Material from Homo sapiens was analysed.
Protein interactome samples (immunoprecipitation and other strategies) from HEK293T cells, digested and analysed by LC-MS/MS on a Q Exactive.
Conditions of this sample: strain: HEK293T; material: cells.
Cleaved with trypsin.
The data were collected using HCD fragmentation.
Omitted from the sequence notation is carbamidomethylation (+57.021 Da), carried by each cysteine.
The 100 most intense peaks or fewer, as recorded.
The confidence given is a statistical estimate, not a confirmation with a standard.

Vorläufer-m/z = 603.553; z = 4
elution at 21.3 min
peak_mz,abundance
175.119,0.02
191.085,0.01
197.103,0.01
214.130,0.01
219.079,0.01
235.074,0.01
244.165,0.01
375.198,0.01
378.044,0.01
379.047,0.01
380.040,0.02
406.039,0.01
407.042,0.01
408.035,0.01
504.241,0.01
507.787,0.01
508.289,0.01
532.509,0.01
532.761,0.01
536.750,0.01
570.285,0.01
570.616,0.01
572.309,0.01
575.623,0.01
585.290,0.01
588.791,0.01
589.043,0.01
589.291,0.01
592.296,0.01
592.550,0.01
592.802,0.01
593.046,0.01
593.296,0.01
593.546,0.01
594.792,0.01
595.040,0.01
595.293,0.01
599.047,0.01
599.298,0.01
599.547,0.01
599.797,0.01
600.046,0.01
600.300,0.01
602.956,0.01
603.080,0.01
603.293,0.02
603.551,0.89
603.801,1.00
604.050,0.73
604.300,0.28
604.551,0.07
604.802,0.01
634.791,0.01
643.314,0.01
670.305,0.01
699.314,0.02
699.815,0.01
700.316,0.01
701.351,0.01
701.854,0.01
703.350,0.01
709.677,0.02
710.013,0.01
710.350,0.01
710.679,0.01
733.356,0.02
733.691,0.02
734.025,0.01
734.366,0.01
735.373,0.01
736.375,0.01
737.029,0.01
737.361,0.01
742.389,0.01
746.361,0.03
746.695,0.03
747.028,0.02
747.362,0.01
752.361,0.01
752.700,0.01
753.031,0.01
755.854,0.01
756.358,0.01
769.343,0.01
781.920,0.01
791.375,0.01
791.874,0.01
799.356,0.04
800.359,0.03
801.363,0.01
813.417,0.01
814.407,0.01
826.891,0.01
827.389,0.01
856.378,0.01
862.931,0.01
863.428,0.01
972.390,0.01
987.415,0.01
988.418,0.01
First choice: GRAPCAGPSREEELAAVREAER [99%]
PTMs: only the fixed ones | Chemical formula: C97H163N35O35S | Theoretical neutral mass: 2410.1772 Da | Share of listed intensity explained: 89% | Taxon: Homo sapiens | Residues the ladder does not order: P4-G7, P8-R10, V17-R18
Marked peaks:
175.12 → y1
197.10 → b2-17
214.13 → b2
375.20 → y3
504.24 → y4
507.79 → y9^2
508.29 → y9^2 isotope
532.51 → y19^4
532.76 → y19^4 isotope
572.31 → y10^2
589.29 → y21^4
599.05 → precursor-18^4
599.30 → precursor-17^4
599.55 → precursor-17^4 isotope
599.80 → precursor-17^4 2nd isotope
600.05 → precursor-17^4 3rd isotope
603.55 → precursor^4
603.80 → precursor^4 isotope
604.05 → precursor^4 2nd isotope
604.30 → precursor^4 3rd isotope
634.79 → b12^2
643.31 → y5-17
670.31 → b7
699.31 → b13^2
699.82 → b13^2 isotope
700.32 → b13^2 2nd isotope
701.35 → y12^2
701.85 → y12^2 isotope
703.35 → b20^3
709.68 → y19^3
710.01 → y19^3 isotope
710.35 → y19^3 2nd isotope
710.68 → y19^3 3rd isotope
733.36 → y20^3
733.69 → y20^3 isotope
734.03 → y20^3 2nd isotope
734.37 → y20^3 3rd isotope
742.39 → y6-17
746.36 → b21^3
746.70 → b21^3 isotope
747.03 → b21^3 2nd isotope
747.36 → b21^3 3rd isotope
755.85 → b14^2
756.36 → b14^2 isotope
791.38 → b15^2
791.87 → b15^2 isotope
813.42 → y7-17
814.41 → y14-17^2
826.89 → b16^2
827.39 → b16^2 isotope
862.93 → y15-17^2
863.43 → y15-17^2 isotope